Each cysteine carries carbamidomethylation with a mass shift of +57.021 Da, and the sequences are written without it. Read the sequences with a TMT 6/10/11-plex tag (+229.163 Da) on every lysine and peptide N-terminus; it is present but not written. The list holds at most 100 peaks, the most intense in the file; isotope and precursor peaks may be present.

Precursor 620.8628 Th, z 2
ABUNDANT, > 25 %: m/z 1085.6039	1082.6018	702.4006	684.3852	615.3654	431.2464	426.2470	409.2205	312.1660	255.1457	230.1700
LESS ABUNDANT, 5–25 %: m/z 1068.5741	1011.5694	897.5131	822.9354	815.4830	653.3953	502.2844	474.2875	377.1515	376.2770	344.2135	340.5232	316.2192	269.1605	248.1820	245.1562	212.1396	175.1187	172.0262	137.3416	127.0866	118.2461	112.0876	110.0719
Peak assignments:
y1: 175.1187
y4: 426.2470
y9: 897.5131
b1: 344.2135
b2: 431.2464
b3: 502.2844
b4: 615.3654
b5: 702.4006
b6: 815.4830
y2-NH3: 255.1457
y3-NH3: 312.1660
y4-NH3: 409.2205
b5-H2O: 684.3852
a1: 316.2192
a3: 474.2875
imm R-NH3: 112.0876
cleaved tag: 230.1700
Match: NSAISLPGPR - 99%
Share of listed intensity explained: 71%
Backbone bonds with an ion: 7 of 9
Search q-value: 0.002
Species: Homo sapiens
Termini: one end was not made by the enzyme
Order not fixed by the main ion series: P7-P9

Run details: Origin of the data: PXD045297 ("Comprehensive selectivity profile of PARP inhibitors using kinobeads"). Sampled organism(s): Homo sapiens. Sample details: material: lysate mix of HEK293, K-562, HepG2 cells and placenta; method: kinobeads pull-down, TMT labelled. The proteins underwent trypsin digestion.